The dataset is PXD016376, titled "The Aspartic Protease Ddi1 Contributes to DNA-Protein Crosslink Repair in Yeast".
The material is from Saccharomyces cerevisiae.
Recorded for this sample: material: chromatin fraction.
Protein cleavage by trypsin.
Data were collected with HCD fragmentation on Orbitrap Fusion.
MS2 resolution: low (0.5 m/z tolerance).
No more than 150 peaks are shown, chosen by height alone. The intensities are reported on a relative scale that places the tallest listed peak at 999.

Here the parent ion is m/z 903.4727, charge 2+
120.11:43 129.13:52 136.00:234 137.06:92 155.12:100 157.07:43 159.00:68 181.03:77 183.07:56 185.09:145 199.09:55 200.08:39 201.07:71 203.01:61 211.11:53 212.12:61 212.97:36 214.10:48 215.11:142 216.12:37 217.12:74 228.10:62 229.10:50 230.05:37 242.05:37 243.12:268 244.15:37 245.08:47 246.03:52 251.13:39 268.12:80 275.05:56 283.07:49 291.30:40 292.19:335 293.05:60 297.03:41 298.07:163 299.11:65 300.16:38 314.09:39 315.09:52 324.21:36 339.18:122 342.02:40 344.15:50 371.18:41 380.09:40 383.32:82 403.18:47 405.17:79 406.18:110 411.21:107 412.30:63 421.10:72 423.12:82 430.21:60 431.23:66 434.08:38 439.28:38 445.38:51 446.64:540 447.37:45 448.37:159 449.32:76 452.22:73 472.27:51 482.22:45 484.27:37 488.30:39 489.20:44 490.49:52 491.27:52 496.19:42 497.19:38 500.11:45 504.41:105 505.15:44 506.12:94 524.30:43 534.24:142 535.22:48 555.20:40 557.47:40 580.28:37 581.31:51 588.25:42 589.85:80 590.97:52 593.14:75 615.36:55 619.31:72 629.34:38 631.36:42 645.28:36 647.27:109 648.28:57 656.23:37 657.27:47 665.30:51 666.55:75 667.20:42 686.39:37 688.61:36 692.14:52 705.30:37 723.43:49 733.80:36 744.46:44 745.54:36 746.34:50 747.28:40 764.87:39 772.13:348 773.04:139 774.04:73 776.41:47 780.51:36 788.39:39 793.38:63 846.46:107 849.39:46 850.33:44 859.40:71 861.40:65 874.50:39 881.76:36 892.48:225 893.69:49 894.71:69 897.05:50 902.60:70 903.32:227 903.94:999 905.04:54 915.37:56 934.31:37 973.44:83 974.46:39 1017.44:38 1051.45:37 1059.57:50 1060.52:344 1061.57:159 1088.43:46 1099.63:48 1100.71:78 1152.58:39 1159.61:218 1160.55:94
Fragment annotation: 155.12 y1 +K(+8), 268.12 y2 +L, 339.18 y3 +A, 452.22 y4 +I, 615.36 y5 +Y, 744.46 y6 +E, 859.40 y7 +D, 973.44 y8 +N, 1060.52 y9 +S, 1159.61 y10 +V, 580.28 y10 2+, 243.12 b2 +LE, 406.18 b3 +Y, 534.24 b4 +Q, 647.27 b5 +I, 746.34 b6 +V, 251.13 y2-NH3, 629.34 b5-H2O, 215.11 a2, 619.31 a5, 894.71 parent-H2O 2+, 136.00 imm Y, 535.22 b4 isotope, 648.28 b5 isotope, 974.46 y8 isotope, 1061.57 y9 isotope, 1160.55 y10 isotope
Sequences that fit: {"LEYQIVSNDEYIALK(+8)": "high, 99%"}
Modified residues: a heavy SILAC label on K15; Elemental formula: C76[13C]6H128N16[15N]2O27; Explained intensity: 24%; Bonds covered: 13 of 14; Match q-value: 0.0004; From protein: Nuclear migration protein NUM1 (NUM1, Q00402); Position in protein: 1415-1429; Protein's organism: Saccharomyces cerevisiae; Observed mass: 1804.931 Da; Order not shown by the fragments: L1-E2